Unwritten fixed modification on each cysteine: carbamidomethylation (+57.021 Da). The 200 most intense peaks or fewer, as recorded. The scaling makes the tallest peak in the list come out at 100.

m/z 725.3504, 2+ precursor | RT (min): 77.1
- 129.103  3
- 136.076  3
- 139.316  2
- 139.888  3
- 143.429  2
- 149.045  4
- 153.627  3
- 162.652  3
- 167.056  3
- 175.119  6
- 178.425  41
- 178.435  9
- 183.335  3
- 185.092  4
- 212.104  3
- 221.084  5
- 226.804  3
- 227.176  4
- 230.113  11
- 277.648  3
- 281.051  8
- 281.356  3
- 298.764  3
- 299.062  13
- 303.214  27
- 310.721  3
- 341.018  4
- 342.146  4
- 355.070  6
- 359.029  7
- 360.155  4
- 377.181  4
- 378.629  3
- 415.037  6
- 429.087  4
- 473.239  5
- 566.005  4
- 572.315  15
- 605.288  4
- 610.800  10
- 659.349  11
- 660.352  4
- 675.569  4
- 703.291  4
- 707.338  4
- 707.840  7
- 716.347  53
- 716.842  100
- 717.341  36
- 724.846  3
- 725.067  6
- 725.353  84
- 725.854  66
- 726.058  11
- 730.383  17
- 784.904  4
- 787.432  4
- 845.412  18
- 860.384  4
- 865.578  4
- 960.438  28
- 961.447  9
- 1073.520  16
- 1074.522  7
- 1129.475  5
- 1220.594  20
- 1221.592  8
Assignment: QTFLDDASPGDKR
Reliability: 0.99
Alternatives: -
Mods: none | Chemical formula: C61H96N18O23 | Monoisotopic mass: 1448.6896 Da | Error: -2.3 ppm | Matched intensity: 74% | Cleavages seen: 9 of 12 | From protein: Apolipoprotein B-100 (APOB, P04114) | Termini: one end was not made by the enzyme
Annotated peaks:
mz,ion
175.119,y1+
303.214,y2+
572.315,y5+
659.349,y6+
730.383,y7+
845.412,y8+
960.438,y9+
1073.520,y10+
1220.594,y11+
610.800,y11++
230.113,b2+
377.181,b3+
605.288,b5+
212.104,b2-H2O+
360.155,b3-NH3+
473.239,b4-NH3+
703.291,b6-NH3+
860.384,b8-H2O+
1129.475,b11-H2O+
716.347,prec-H2O++
716.842,prec-NH3++
725.353,prec++
185.092,internal SP
660.352,y6+ 13C
717.341,prec-NH3++ 13C
725.854,prec++ 13C
961.447,y9+ 13C
1074.522,y10+ 13C
1221.592,y11+ 13C

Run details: The biological material was derived from Homo sapiens. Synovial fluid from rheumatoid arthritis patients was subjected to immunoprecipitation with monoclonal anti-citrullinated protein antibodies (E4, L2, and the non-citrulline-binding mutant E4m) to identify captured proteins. The sample: material: synovial fluid, immunoprecipitated; clinical group: rheumatoid arthritis. The proteins had been digested by trypsin. Which instrument and fragmentation? Orbitrap Fusion Lumos and HCD.